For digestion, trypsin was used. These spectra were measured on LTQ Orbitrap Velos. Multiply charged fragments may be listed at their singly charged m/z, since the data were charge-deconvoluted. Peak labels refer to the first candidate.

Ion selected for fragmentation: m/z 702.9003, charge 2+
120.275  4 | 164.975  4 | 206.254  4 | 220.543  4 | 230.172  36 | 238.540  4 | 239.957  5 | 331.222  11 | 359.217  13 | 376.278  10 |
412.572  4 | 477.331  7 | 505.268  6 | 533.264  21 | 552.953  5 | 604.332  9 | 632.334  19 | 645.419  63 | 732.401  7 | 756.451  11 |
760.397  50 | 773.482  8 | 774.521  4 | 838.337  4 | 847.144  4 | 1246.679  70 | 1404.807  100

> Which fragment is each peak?
ion	m/z
y1	376.28
y2	477.33
y4	645.42
y5	773.48
b1	359.22
b2	533.26
b3	632.33
b4	760.40
y5-NH3	756.45
a1	331.22
a2	505.27
a3	604.33
a4	732.40
p	1404.81
cleaved tag	230.17

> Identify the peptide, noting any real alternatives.
(tmt)-EC(pam)VQPATK(tmt)
Confidence: 0.99

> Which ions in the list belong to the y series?
y1, y2, y4 and y5.